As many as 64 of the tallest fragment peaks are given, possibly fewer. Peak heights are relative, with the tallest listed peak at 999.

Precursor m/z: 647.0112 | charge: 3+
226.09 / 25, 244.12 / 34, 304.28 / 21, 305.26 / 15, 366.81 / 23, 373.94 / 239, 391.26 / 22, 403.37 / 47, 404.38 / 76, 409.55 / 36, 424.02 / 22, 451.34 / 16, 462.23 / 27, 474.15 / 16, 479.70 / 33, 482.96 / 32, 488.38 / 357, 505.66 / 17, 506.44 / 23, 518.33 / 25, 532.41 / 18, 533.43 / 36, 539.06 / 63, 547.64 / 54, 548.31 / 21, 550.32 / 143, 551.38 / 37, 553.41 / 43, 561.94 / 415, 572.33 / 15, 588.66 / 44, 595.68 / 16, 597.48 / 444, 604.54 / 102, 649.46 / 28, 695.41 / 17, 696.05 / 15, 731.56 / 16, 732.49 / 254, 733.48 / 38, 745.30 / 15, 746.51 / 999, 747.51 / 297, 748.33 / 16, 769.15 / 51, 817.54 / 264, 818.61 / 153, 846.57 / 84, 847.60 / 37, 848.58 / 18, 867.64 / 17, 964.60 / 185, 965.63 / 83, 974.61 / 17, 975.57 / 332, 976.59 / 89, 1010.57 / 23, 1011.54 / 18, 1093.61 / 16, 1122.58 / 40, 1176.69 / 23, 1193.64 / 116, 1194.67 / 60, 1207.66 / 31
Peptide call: (itraq8)-VNDVNEFAPVFVER (confidence 0.99)
Modified residues: an iTRAQ 8-plex tag on the N-terminus
Theoretical neutral mass: 1938.0154 Da
Precursor mass error: -1.9 ppm
Explained intensity: 86%
Source protein: Calsyntenin-3 (Clstn3, Q8R553)
Residues: 135-148
Order not fixed by the main ion series: D3-V4, E13-R14
Explained peaks:
- 304.28: y2
- 373.94: y6(2+)
- 403.37: y3
- 404.38: b1
- 409.55: y7(2+)
- 482.96: y8(2+)
- 488.38: b6(2+)
- 518.33: b2
- 533.43: y4-17
- 547.64: y9(2+)
- 550.32: y4
- 551.38: y4 isotope
- 561.94: b7(2+)
- 597.48: b8(2+)
- 604.54: y10(2+)
- 649.46: y5
- 732.49: b4
- 733.48: b4 isotope
- 746.51: y6
- 747.51: y6 isotope
- 769.15: b11(2+)
- 817.54: y7
- 846.57: b5
- 847.60: b5 isotope
- 964.60: y8
- 965.63: y8 isotope
- 975.57: b6
- 976.59: b6 isotope
- 1093.61: y9
- 1122.58: b7
- 1176.69: b8-17
- 1193.64: b8
- 1194.67: b8 isotope
- 1207.66: y10

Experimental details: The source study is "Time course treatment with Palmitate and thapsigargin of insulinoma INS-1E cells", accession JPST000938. The sample was taken from Rattus rattus. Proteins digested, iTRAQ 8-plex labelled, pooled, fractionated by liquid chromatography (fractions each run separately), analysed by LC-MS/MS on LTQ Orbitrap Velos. Conditions of this sample: material: INS-1E insulinoma cells; strain: INS-1E. Digested with trypsin. The spectra come from LTQ Orbitrap Velos, and fragmentation was by CID. Fragment masses are of low resolution, good to about 0.5 m/z.